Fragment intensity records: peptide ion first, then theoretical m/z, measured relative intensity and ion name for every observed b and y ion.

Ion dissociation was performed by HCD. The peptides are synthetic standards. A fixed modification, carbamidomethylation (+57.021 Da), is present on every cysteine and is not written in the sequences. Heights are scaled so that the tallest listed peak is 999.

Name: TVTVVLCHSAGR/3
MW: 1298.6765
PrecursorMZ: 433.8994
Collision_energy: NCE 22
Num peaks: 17
175.119 6 y1
201.123 241 b2
232.140 6 y2
264.138 7 y5^2
302.171 19 b3
303.178 11 y3
344.153 21 y6^2
390.210 30 y4
400.695 68 y7^2
450.229 245 y8^2
499.764 101 y9^2
527.268 37 y5
550.287 999 y10^2
599.822 24 y11^2
687.299 58 y6
800.383 47 y7
899.452 47 y8

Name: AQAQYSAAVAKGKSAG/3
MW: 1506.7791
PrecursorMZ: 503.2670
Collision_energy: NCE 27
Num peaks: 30
136.074 10 immonium Y
147.076 6 y2
200.103 605 b2
234.108 17 y3
271.140 95 b3
274.164 4 y6^2
309.682 12 y7^2
359.216 15 y8^2
362.203 5 y4
394.735 20 y9^2
399.199 16 b4
419.225 49 y5
430.253 36 y10^2
473.769 139 y11^2
547.320 47 y6
555.301 350 y12^2
562.262 6 b5
573.799 2 b12^2
618.357 109 y7
619.330 196 y13^2
649.294 2 b6
654.849 999 y14^2
717.425 55 y8
718.878 8 y15^2
720.331 4 b7
788.462 59 y9
791.368 7 b8
859.500 34 y10
946.532 62 y11
1109.595 56 y12

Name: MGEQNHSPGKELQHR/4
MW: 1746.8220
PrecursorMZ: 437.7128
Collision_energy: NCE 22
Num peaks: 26
175.119 12 y1
189.069 13 b2
277.164 5 y4^2
312.178 5 y2
318.112 3 b3
322.182 4 y8^3
341.685 6 y5^2
349.140 15 b6^2
351.193 2 y9^3
392.656 31 b7^2
396.879 5 y10^3
434.894 8 y11^3
440.236 11 y3
477.580 18 y12^3
482.770 113 y8^2
520.594 58 y13^3
525.244 6 b14^3
526.286 36 y9^2
533.740 4 b10^2
539.601 999 y14^3
553.320 12 y4
594.815 7 y10^2
651.837 9 y11^2
682.363 10 y5
715.866 9 y12^2
867.480 3 y7

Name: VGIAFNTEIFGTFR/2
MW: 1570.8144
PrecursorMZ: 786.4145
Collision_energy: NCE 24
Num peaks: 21
175.119 239 y1
270.181 470 b3
322.187 104 y2
341.218 450 b4
423.235 100 y3
480.257 303 y4
488.287 197 b5
627.325 579 y5
651.828 109 y11^2
708.370 140 y12^2
736.880 102 y13^2
740.409 336 y6
832.420 84 b8
869.452 348 y7
945.504 139 b9
970.499 557 y8
1084.542 999 y9
1092.572 80 b10
1149.594 71 b11
1231.611 950 y10
1302.648 517 y11

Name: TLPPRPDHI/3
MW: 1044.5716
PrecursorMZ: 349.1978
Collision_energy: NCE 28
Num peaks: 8
132.102 96 y1
215.139 184 b2
269.161 199 y2
367.701 211 y6^2
416.227 999 y7^2
481.241 55 y4
637.342 34 y5
734.394 766 y6